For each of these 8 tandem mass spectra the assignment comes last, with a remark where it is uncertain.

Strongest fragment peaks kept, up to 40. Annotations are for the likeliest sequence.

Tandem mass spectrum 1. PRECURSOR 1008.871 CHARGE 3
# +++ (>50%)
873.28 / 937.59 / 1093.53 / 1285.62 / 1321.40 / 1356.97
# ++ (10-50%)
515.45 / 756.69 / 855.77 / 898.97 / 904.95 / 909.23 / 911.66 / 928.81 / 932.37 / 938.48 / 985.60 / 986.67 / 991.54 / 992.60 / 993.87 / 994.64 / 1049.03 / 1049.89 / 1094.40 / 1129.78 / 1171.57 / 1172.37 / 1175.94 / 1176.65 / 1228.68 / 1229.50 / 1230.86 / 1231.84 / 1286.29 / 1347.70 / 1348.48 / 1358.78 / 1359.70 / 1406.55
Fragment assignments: 873.28 y16++ | 904.95 y26+++ | 911.66 y8 or b10 | 993.87 y18++ | 994.64 y9-H2O | 1093.53 y20++ | 1171.57 y22++ | 1285.62 y24++ | 1359.70 b14-H2O
Leading candidate: LTVAANNGVAQIKPTNSGLYTTVYDKTGK
P(correct): 90%

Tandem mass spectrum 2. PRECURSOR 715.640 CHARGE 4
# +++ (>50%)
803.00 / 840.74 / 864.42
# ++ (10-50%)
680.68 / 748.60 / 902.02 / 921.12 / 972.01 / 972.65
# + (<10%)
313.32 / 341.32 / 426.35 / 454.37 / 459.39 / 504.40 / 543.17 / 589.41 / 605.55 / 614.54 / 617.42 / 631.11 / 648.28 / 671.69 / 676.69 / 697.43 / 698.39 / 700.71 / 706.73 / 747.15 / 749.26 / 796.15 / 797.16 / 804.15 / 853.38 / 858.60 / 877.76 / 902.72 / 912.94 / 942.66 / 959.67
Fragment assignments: 454.37 b5 | 459.39 b9++ | 617.42 b6 | 698.39 y12++ | 748.60 y20+++ | 803.00 y21+++ | 840.74 y22+++ | 864.42 y23+++ | 902.02 y24+++ | 921.12 y25+++ | 972.01 y17++
Leading candidate: VGIALYGSRPYSSLNQHDIVQSLTLK
P(correct): 90%

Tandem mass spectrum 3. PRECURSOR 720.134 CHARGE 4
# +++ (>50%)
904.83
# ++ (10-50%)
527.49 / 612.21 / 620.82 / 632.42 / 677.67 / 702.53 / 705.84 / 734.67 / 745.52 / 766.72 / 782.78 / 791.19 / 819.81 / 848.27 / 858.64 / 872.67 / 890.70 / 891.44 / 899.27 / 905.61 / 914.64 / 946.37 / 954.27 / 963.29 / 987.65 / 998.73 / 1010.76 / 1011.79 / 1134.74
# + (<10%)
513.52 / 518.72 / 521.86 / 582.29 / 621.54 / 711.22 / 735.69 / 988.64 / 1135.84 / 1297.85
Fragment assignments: 582.29 b15+++ | 620.82 b11++ | 632.42 y5 | 677.67 b12++ | 734.67 b13++ | 745.52 y6 | 791.19 b14++ | 819.81 y13++ | 858.64 y7 | 872.67 b15++ | 890.70 y22+++ | 904.83 y15++ | 914.64 y23+++ | 946.37 b16++ | 954.27 y16++ | 987.65 y8 | 988.64 y8 isotope | 1010.76 b17++ | 1134.74 y9 | 1135.84 y9 isotope | 1297.85 y10
Leading candidate: HAYKENNNVGIINIYFEILEDKIK
P(correct): 99%

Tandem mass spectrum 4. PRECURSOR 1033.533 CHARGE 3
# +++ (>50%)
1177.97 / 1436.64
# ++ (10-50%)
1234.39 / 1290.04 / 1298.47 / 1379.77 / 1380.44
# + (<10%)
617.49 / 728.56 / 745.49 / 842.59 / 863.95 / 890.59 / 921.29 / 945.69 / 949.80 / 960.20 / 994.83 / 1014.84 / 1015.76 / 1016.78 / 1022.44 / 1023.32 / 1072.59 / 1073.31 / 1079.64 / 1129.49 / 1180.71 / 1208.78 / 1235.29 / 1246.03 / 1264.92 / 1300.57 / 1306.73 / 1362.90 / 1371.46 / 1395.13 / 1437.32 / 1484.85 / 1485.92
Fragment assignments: 745.49 b6 | 842.59 b7 | 960.20 b17++ | 1072.59 y18++ | 1079.64 y8 | 1177.97 y20++ | 1180.71 y9 | 1234.39 y21++ | 1290.04 y22-NH3++ | 1298.47 y22++ | 1379.77 y23++ | 1436.64 y24++
Leading candidate: VQIYQLPIVFGDSSKNETQITQWFEK
P(correct): 99%

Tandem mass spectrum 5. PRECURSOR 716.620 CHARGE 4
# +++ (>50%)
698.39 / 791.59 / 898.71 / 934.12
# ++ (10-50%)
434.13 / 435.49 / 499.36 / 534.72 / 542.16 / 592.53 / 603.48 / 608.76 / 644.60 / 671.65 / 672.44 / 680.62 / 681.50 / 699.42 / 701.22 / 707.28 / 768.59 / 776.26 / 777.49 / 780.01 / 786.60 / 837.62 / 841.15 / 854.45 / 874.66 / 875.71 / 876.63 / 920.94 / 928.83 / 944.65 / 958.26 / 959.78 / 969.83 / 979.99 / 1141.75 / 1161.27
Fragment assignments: 499.36 b9++ | 534.72 b10++ | 592.53 b11++ | 786.60 y8 | 791.59 y14++ | 841.15 y15++ | 898.71 y16++ | 934.12 y17++ | 958.26 b17++ | 969.83 y18++ | 1141.75 y21++
Leading candidate: LRNVVDDNAADVYVKLEYQNPGGSVK
P(correct): 90%

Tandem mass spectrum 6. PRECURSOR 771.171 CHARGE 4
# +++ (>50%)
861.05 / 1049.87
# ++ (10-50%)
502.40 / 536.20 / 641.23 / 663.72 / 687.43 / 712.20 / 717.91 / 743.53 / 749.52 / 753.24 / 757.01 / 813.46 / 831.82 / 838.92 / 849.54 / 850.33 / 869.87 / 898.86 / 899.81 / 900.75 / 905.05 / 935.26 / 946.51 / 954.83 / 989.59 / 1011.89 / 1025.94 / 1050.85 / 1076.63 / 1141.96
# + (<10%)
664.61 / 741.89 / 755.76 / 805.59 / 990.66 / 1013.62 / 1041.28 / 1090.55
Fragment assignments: 502.40 y4 | 687.43 y6 | 905.05 b18++ | 954.83 b19++ | 1011.89 b20++ | 1141.96 b22++
Leading candidate: KLLTGDSPLASNELGKLAVNEMLNAIQNK
P(correct): 90%

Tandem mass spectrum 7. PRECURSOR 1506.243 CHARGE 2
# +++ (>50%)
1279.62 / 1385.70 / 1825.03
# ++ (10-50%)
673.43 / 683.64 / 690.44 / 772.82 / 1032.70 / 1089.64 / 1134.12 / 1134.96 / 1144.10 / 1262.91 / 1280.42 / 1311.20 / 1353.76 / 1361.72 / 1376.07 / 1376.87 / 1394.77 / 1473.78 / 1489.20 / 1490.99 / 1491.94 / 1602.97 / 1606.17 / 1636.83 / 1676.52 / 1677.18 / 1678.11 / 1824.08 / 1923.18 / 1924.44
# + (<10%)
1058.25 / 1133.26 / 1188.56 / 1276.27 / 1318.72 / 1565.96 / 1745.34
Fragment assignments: 772.82 y7 | 1032.70 y9 | 1089.64 b10 | 1134.96 y20-H2O++ | 1188.56 b11 | 1262.91 y11 | 1279.62 y23++ | 1376.07 y12 | 1490.99 y13 | 1491.94 y13 isotope | 1606.17 y14 | 1636.83 b15 | 1677.18 y15 | 1824.08 y16 | 1825.03 y16 isotope | 1923.18 y17
Leading candidate: EIPDASISFEVFADDLETMEKEAAILK
P(correct): 90%

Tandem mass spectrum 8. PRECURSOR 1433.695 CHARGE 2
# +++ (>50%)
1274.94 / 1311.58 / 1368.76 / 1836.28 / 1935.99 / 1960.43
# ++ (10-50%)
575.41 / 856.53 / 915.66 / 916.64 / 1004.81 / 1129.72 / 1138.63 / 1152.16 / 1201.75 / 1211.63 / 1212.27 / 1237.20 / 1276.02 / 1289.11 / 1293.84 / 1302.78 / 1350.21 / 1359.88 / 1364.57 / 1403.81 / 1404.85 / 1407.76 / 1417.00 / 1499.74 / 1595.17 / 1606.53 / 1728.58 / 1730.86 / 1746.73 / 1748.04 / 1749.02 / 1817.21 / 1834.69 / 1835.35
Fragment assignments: 575.41 y5 | 1004.81 b9-NH3 | 1129.72 y10-NH3 | 1274.94 y11 | 1276.02 y11 isotope | 1364.57 b12 | 1403.81 y12 | 1404.85 y12 isotope | 1746.73 y15 | 1817.21 b16-NH3
Leading candidate: STIQYISDLVDEVEKLTDEIEQANN
P(correct): 60%
Close rivals: anything else 40%

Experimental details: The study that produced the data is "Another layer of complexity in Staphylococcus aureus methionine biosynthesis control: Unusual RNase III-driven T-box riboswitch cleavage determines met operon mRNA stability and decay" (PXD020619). This sample is of Staphylococcus aureus subsp. aureus str. Newman origin. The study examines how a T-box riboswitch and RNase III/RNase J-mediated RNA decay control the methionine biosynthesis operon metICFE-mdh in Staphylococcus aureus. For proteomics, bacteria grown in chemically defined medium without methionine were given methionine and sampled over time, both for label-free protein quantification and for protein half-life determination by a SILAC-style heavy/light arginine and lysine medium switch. The enzyme used for digestion was trypsin. MS2 resolution: low (0.5 m/z tolerance).